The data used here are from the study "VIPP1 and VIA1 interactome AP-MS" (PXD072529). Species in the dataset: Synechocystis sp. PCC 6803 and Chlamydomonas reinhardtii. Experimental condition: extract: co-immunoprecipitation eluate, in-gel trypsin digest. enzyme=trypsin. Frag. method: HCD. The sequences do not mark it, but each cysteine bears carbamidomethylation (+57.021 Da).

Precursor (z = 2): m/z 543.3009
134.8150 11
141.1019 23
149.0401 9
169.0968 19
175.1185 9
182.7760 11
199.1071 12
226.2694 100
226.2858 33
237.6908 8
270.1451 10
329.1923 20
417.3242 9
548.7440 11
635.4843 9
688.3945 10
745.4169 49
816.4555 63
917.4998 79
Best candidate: APTAGATEVLR, probability 99%
Modifications: none
Molecular formula: C46H80N14O16
Precursor mass error: -0.4 ppm
Matched intensity: 55%
Cleavages seen: 5 of 10
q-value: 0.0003
Organism: Chlamydomonas reinhardtii
Precursor neutral mass: 1084.587 Da
Residues whose order the peaks leave open: A1-P2, A6-L10
Explained peaks:
- a2, 141.1019
- b2, 169.0968
- y1, 175.1185
- internal PT, 199.1071
- b3, 270.1451
- y6, 688.3945
- y7, 745.4169
- y8, 816.4555
- y9, 917.4998